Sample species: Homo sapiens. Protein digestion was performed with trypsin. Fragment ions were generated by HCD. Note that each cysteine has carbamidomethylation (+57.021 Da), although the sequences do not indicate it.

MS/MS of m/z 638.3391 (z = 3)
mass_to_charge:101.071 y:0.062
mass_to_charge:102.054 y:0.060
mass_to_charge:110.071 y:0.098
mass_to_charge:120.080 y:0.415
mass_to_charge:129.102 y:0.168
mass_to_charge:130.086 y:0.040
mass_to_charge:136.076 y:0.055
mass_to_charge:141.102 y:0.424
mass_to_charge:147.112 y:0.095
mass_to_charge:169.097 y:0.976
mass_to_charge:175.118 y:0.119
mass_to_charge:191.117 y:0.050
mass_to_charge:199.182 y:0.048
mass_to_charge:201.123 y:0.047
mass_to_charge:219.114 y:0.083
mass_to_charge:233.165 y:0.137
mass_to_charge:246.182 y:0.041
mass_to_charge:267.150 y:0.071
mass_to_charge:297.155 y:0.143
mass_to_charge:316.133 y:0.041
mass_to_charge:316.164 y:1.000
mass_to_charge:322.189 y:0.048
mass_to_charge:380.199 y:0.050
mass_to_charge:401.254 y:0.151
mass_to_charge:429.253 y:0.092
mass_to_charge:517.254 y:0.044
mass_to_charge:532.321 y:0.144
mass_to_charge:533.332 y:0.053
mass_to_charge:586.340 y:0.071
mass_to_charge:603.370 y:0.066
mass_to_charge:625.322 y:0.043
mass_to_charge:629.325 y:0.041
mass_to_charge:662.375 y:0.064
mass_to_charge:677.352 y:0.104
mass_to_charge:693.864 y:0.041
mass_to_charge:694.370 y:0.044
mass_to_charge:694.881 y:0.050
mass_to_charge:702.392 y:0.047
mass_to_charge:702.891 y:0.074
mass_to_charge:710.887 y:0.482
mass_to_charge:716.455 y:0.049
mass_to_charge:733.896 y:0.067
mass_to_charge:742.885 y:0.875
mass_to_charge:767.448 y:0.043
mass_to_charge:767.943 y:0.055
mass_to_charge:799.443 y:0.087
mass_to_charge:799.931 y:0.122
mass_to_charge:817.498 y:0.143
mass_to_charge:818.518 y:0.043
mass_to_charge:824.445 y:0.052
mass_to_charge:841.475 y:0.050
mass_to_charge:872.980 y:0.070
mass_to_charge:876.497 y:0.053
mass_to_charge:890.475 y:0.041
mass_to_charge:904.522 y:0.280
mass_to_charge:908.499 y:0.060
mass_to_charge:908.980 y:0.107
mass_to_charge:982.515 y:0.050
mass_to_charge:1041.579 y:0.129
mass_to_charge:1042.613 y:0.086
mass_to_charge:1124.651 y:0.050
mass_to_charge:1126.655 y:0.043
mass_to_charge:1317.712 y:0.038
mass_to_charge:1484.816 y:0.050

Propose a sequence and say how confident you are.
1. PAFIPAQM(ox)HSTLAPIFR (prob. 99%)

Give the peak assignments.
175.118: y1 | 322.189: y2 | 532.321: y4 | 603.370: y5 | 716.455: y6 | 817.498: y7 | 904.522: y8 | 1041.579: y9 | 694.370: y12++ | 742.885: y13++ | 799.443: y14++ | 872.980: y15++ | 908.499: y16++ | 169.097: b2 | 316.164: b3 | 429.253: b4 | 586.340: y5-NH3 | 733.896: y13-H2O++ | 1317.712: b13-CH4SO | 141.102: a2 | 401.254: a4 | 191.117: int AF-CO | 219.114: int AF | 297.155: int PAQ | 101.071: imm(Q) | 110.071: imm(H) | 120.080: imm(F)

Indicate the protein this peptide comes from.
Galactoside alpha-(1,2)-fucosyltransferase 2 (FUT2, Q10981), residues 92 to 108.